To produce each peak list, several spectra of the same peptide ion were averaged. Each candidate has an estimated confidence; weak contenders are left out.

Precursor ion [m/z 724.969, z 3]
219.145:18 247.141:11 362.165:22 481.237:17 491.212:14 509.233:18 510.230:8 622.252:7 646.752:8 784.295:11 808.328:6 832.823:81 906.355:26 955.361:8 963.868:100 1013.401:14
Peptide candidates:
  FVDFPSGMHMDTWMSGGDR [99%]
PTMs: none | Elemental formula: C94H133N25O29S3 | Share of listed intensity explained: 100% | Order not shown by the fragments: S6-M8, H9-T12, S15-R19
Fragment matches:
y17++	963.87
y15++	832.82
y16++	906.36
b3	362.17
b4	509.23
a2	219.15
a4	481.24
y5	491.21
y18++	1013.40
y14++	784.30
b2	247.14
y17-NH3++	955.36
y11++	646.75
b4 13C	510.23
y6	622.25
y7	808.33

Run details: The biological source of the sample is Zea mays. Fragmented by CID.